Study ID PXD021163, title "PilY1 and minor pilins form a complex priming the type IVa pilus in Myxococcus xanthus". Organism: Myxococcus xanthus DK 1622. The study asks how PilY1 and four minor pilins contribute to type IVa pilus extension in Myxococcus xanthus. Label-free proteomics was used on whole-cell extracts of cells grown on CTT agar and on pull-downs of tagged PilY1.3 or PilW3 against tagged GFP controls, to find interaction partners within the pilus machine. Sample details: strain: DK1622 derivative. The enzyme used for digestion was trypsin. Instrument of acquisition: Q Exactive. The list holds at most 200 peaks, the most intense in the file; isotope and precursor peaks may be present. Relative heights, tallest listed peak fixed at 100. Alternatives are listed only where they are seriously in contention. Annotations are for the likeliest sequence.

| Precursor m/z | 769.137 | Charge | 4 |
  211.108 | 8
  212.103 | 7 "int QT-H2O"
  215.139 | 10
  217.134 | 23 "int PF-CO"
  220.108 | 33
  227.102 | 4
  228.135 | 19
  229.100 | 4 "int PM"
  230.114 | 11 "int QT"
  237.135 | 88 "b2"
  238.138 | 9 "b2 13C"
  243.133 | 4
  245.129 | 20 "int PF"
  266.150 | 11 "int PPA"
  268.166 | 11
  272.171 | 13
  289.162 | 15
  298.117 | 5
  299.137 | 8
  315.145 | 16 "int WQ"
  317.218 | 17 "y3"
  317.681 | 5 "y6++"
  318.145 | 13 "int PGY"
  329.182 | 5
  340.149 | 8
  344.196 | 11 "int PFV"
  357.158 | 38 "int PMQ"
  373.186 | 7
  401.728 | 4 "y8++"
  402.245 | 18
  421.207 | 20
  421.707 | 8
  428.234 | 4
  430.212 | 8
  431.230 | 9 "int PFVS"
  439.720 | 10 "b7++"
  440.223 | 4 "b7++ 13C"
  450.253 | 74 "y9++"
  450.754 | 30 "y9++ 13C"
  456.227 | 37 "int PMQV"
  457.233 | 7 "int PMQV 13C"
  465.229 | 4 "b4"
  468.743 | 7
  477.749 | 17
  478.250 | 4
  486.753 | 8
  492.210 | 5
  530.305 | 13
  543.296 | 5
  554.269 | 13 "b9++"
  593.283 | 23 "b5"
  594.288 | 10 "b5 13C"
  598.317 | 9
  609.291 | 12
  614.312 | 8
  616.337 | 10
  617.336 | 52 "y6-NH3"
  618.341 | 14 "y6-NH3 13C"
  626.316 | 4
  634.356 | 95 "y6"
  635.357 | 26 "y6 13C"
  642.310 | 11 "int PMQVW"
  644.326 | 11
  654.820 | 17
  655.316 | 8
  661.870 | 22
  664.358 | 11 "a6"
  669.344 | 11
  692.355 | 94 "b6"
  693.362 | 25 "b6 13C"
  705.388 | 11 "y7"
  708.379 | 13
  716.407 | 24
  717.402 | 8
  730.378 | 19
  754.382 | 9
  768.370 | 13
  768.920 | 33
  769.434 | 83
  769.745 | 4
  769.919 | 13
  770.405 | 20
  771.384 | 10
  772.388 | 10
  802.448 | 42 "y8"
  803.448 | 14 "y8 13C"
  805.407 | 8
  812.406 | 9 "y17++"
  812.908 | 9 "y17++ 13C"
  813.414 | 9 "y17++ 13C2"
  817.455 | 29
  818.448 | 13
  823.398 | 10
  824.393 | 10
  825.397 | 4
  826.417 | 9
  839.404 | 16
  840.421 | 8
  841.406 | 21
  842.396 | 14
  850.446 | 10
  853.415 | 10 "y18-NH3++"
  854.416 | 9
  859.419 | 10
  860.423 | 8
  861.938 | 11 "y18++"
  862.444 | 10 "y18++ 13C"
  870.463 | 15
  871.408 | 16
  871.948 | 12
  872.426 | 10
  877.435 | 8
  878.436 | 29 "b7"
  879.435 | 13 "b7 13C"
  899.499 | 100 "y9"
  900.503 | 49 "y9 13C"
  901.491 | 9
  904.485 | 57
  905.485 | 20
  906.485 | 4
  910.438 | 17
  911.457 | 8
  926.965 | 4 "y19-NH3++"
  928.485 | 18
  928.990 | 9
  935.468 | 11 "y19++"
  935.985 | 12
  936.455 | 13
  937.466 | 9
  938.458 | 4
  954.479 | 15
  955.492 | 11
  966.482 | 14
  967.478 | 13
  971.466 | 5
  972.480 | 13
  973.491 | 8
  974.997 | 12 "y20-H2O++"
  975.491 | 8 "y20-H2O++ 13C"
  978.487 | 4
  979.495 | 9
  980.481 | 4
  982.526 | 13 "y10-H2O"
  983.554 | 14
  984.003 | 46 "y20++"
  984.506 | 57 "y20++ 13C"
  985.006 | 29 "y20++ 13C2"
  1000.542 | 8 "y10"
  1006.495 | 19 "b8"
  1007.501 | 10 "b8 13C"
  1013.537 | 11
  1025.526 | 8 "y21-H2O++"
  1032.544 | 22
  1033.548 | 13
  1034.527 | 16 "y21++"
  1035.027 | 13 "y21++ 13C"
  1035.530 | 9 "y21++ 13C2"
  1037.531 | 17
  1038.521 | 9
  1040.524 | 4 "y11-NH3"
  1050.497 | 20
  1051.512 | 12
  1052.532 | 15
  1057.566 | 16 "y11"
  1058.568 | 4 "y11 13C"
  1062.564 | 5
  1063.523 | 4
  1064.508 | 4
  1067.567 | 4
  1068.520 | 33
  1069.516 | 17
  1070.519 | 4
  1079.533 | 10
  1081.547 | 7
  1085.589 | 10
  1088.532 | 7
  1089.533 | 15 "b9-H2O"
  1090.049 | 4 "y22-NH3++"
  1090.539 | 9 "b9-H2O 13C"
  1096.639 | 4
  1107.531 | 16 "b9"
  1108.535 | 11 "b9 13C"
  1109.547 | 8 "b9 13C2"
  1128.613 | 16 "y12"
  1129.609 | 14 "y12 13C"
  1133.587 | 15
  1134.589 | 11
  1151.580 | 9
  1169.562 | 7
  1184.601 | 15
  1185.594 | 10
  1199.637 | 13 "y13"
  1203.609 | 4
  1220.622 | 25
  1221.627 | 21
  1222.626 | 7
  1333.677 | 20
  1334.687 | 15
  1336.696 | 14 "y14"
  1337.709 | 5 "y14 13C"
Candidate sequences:
1. VHPMQVWQTPFVSAEHAAGTPPAPGYLGK	99%
Modifications: none
Molecular formula: C142H209N37O38S
Calculated mass: 3072.5280 Da
Share of listed intensity explained: 50%
Backbone bonds with an ion: 20 of 28
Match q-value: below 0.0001
Protein: DNA repair protein (MXAN_3572, Q1D6G1)
Species: Myxococcus xanthus
Neutral mass: 3072.519 Da
Further peaks fit a co-eluting peptide: QVESTVQSLLSTQSTVSQLNR (3+, m/z 769.07): b2 (228.135); y2 (289.162); y3 (402.245); y4 (530.305); b6 (644.326); y6 (716.407); b7 (772.388); y7 (817.455); b8 (859.419); y8 (904.485); y9 (1032.544); b10 (1085.589); y10 (1133.587); y11 (1220.622)